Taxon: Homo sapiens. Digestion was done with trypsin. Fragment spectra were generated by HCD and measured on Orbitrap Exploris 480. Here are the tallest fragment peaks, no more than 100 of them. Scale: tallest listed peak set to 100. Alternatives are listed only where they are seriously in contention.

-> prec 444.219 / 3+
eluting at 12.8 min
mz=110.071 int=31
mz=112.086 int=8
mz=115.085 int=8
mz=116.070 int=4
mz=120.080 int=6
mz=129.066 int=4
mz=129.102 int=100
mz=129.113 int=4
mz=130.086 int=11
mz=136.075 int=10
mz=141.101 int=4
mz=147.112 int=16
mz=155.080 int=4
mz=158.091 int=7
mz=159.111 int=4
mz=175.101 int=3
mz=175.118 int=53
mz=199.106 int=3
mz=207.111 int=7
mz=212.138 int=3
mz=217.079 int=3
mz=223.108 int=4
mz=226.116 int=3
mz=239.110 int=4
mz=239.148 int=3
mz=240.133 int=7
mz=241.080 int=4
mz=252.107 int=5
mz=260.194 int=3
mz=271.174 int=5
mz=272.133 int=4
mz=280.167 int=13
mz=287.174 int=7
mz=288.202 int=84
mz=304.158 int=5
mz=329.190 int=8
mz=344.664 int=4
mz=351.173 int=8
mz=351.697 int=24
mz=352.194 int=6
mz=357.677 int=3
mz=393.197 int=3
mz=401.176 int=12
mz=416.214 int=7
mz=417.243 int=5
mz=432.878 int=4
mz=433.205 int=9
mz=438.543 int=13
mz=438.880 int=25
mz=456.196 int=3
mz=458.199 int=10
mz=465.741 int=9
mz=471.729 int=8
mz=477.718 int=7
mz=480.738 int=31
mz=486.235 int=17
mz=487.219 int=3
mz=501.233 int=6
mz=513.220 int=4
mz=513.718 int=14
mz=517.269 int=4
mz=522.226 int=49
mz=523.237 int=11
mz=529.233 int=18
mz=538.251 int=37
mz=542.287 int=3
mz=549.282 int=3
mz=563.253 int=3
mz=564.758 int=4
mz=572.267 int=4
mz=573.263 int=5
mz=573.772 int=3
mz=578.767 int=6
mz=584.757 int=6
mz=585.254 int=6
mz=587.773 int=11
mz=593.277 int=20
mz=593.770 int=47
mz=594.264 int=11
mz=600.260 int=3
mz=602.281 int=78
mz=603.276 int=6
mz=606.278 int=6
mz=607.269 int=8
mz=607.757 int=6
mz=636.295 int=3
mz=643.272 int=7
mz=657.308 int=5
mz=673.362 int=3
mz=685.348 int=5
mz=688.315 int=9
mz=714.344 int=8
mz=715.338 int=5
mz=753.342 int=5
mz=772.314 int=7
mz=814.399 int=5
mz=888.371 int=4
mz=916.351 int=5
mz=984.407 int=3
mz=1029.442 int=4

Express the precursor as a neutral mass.
Subtract 1.00728 from the m/z and multiply the result by 3: 1329.635 Da.

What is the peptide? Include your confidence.
REDGAAGDRDLR
Chance of being right: 99%
Runners-up: nothing close

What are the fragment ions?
{"y1": 175.118, "y2": 288.202, "y4++": 280.167, "y9++": 465.741, "y11++": 587.773, "b3": 401.176, "b4": 458.199, "b5": 529.233, "b8": 772.314, "b10++": 522.226, "b11++": 578.767, "y1-NH3": 158.091, "y2-NH3": 271.174, "y6-NH3": 714.344, "y6-NH3++": 357.677, "y7-NH3++": 393.197, "b9-NH3++": 456.196, "b10-H2O++": 513.220, "b10-NH3++": 513.718, "a1": 129.113, "p-NH3+++": 438.543, "imm R-NH3": 112.086}

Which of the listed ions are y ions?
y1, y2, y4, y9 and y11.

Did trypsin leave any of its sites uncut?
2, namely after R1 and R9.

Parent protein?
Tubulin epsilon and delta complex protein 1 (TEDC1, Q86SX3), residues 436 to 447.